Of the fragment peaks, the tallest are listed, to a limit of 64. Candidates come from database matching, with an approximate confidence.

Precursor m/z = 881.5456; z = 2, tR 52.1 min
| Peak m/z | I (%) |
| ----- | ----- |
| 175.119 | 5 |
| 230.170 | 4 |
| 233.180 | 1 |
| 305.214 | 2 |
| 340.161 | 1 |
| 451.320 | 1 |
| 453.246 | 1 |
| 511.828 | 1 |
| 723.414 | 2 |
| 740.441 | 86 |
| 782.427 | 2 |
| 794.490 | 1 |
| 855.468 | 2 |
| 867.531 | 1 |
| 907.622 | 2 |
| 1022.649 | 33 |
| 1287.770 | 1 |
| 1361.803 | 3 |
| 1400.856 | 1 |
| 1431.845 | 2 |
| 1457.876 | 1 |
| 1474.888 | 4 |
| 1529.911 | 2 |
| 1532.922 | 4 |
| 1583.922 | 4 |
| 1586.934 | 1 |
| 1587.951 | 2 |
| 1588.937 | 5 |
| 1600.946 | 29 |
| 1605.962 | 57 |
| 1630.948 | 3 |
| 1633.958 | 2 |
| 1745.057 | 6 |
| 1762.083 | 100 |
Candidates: {"[+304.2071]-GLK[+304.2071]DPNQLIR": "99%"}
Modifications: a TMTpro tag on the N-terminus and a TMTpro tag on K3; Error: +0.5 ppm; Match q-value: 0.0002; Measured neutral mass: 1761.077 Da
Annotation: [(175.12, "y1"), (740.44, "y6"), (855.47, "y7"), (1287.77, "y8"), (1400.86, "y9"), (907.62, "b3"), (1022.65, "b4"), (1361.80, "b7"), (1474.89, "b8"), (794.49, "b9^2"), (723.41, "y6-NH3"), (1762.08, "precursor"), (340.16, "int(PNQ)"), (453.25, "int(PNQL)"), (305.21, "intact tag")]

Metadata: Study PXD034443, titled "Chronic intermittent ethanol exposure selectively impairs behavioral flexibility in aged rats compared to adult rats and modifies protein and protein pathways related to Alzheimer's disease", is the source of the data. Sampled organism(s): Rattus norvegicus. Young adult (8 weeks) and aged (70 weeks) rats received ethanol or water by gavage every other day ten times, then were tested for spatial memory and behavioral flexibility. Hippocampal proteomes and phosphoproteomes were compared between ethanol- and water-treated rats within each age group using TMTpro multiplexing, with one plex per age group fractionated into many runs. Conditions of this sample: material: hippocampus; time: young adult (8 weeks old at start); tmt mix: ethanol gavage and water gavage rats; fraction: 13. Protein digestion was performed with trypsin. MS used: Q Exactive HF.